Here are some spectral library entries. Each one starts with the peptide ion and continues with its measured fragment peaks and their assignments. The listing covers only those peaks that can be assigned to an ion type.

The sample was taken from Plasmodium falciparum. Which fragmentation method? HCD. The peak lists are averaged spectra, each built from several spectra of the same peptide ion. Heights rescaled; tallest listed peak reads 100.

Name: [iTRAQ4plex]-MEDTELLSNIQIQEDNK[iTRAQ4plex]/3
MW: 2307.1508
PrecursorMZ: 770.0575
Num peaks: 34
101.072 11 Q immonium
102.055 9 E immonium
145.109 48 tag ion
183.114 10 int. LS-H2O
200.140 10 int. NI-CO
201.125 13 int. LS
202.083 14 int. SN
228.136 10 int. NI
242.151 15 int. IQ
248.156 22 a_1+
258.110 13 int. QE
276.152 67 b_1+
291.216 67 y_1+
315.168 9 int. LSN
380.193 9 y_5-H2O++
388.234 12 y_2-NH3+
405.260 71 y_2+
520.222 26 b_3+
520.289 22 y_3+
621.271 12 b_4+
623.339 79 y_9++
649.332 32 y_4+
732.303 11 b_5-H2O+
750.315 100 b_5+
759.373 11 y_5-H2O+
760.366 27 y_5-NH3+
777.391 33 y_5+
863.399 95 b_6+
890.477 33 y_6+
976.486 24 b_7+
1001.511 16 y_7-NH3+
1018.535 17 y_7+
1045.505 18 b_8-H2O+
1159.552 8 b_9-H2O+
Probability correct: 0.99

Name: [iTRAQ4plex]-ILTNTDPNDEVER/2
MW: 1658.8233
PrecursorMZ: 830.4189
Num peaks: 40
145.109 32 tag ion
158.093 2 y_1-NH3+
175.119 17 y_1+
212.103 2 int. PN
216.098 2 int. TN
230.199 10 a_1+
258.194 17 b_1+
287.136 2 y_2-NH3+
304.162 2 y_2+
327.130 4 int. DPN
371.278 8 b_2+
403.230 6 y_3+
454.316 9 b_3-H2O+
456.173 4 int. PNDE
472.326 3 b_3+
514.263 3 y_4-H2O+
532.273 21 y_4+
555.242 2 int. PNDEV
568.360 3 b_4-H2O+
586.370 7 b_4+
647.301 3 y_5+
669.408 2 b_5-H2O+
687.419 2 b_5+
744.317 1 y_6-NH3+
784.435 2 b_6-H2O+
785.420 3 b_6-NH3+
802.445 15 b_6+
821.413 3 precursor-H2O++
821.909 5 precursor-NH3++
840.386 2 y_7-H2O+
841.372 5 y_7-NH3+
858.397 100 y_7+
973.424 4 y_8+
1074.472 5 y_9+
1171.490 2 y_10-NH3+
1188.515 8 y_10+
1272.540 2 y_11-NH3+
1289.563 12 y_11+
1385.623 2 y_12-NH3+
1402.647 10 y_12+
Probability correct: 0.99

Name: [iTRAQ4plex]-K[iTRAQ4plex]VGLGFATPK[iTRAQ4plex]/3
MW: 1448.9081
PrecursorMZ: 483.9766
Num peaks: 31
145.109 14 tag ion
194.638 6 y_2++
209.157 5 b_1++
258.691 2 b_2++
273.205 2 y_1-H2O+
287.202 16 b_3++
291.215 46 y_1+
343.744 11 b_4++
370.258 8 y_2-H2O+
372.255 29 b_5++
388.268 100 y_2+
417.306 3 b_1+
445.789 18 b_6++
471.305 6 y_3-H2O+
477.974 10 precursor-H2O+++
481.308 16 b_7++
489.316 12 y_3+
516.375 3 b_2+
522.827 6 b_8-H2O++
531.831 3 b_8++
542.342 9 y_4-H2O+
560.353 10 y_4+
573.397 7 b_3+
658.486 5 a_4+
686.481 6 b_4+
707.423 2 y_5+
743.503 19 b_5+
764.443 5 y_6+
862.577 4 a_6+
890.572 6 b_6+
961.608 3 b_7+
Probability correct: 0.99

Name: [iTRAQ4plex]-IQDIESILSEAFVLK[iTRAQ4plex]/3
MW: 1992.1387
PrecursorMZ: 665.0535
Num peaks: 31
145.108 10 tag ion
183.113 6 int. SI-H2O
191.118 5 int. AF-CO
199.072 11 int. ES-H2O
199.181 8 int. IL-CO
201.124 10 int. SI
217.082 16 int. ES
219.113 7 int. AF
227.175 6 int. IL
230.199 5 a_1+
258.194 15 b_1+
288.120 14 int. SEA
291.215 71 y_1+
386.253 6 b_2+
404.300 100 y_2+
501.280 39 b_3+
503.368 48 y_3+
614.365 32 b_4+
650.437 62 y_4+
721.474 34 y_5+
743.407 41 b_5+
812.429 77 b_6-H2O+
830.439 69 b_6+
850.516 10 y_6+
915.531 5 a_7+
925.513 52 b_7-H2O+
937.549 30 y_7+
943.525 16 b_7+
1050.634 5 y_8+
1056.610 10 b_8+
1125.633 7 b_9-H2O+
Probability correct: 0.99

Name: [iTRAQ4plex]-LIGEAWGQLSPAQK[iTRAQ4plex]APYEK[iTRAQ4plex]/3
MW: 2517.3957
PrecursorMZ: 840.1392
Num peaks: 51
145.109 46 tag ion
159.092 19 W immonium
186.088 12 int. GQ
230.199 23 a_1+
258.109 5 int. GEA
258.125 6 int. AW
258.194 57 b_1+
291.216 41 y_1+
371.194 5 int. IGEA
371.279 25 b_2+
372.168 10 int. WGQ
402.248 5 y_2-H2O+
420.259 17 y_2+
428.300 17 b_3+
512.310 7 y_6++
529.349 10 a_4+
557.344 61 b_4+
567.827 8 y_7-NH3++
569.355 10 int. PAQK[iTRAQ4plex]
576.338 6 y_7++
583.322 8 y_3+
611.858 5 y_8++
628.381 84 b_5+
640.393 20 int. PAQK[iTRAQ4plex]A
660.385 77 y_9++
680.377 100 y_4+
703.901 34 y_10++
751.413 46 y_5+
760.443 13 y_11++
786.467 11 a_6+
814.462 20 b_6+
824.474 7 y_12++
834.139 8 precursor-H2O+++
834.472 18 precursor-NH3+++
844.475 5 y_13-NH3++
852.983 33 y_13++
871.484 17 b_7+
920.026 13 b_15++
946.023 25 y_14++
981.543 19 y_15++
999.542 25 b_8+
1023.612 16 y_6+
1046.065 5 y_16++
1074.575 21 y_17++
1075.076 35 y_17++ 13C
1112.627 10 b_9+
1131.117 18 y_18++
1151.672 5 y_7+
1199.660 8 b_10+
1319.762 30 y_9+
1406.794 11 y_10+
Probability correct: 0.99